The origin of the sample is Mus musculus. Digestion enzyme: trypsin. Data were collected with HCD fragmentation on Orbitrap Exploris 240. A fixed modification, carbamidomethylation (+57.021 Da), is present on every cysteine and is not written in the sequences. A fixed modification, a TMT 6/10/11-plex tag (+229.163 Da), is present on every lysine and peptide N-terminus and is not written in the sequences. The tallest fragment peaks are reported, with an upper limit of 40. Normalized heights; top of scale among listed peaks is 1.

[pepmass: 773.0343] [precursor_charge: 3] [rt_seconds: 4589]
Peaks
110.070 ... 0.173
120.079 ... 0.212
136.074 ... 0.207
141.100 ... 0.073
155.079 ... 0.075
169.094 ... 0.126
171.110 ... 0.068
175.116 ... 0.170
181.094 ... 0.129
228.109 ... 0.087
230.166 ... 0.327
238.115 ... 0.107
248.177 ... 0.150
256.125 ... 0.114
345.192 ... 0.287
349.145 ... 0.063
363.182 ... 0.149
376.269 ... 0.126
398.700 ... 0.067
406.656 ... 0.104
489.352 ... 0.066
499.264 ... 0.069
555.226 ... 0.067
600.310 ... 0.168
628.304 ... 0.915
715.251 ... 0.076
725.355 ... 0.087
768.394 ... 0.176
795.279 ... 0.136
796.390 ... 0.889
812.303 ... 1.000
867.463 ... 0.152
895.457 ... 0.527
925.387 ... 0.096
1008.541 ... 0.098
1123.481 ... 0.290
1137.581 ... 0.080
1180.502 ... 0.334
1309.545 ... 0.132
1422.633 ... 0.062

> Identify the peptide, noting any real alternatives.
DPGEPAVLEGPTLPCCYGR (very strong)

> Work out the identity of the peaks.
175.116  y1
555.226  y4
715.251  y5
812.303  y6
406.656  y6++
925.387  y7
1123.481  y9
1180.502  y10
1309.545  y11
1422.633  y12
345.192  b1
499.264  b3
628.304  b4
725.355  b5
796.390  b6
895.457  b7
1008.541  b8
1137.581  b9
795.279  y6-NH3
600.310  a4
768.394  a6
867.463  a7
141.100  int. PA-CO
155.079  int. PG
169.094  int. PA
171.110  int. AV
238.115  int. GPT-H2O
256.125  int. GPT
136.074  imm(Y)
230.166  whole tag

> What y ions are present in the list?
y1, y4, y5, y6, y7, y9, y10, y11 and y12.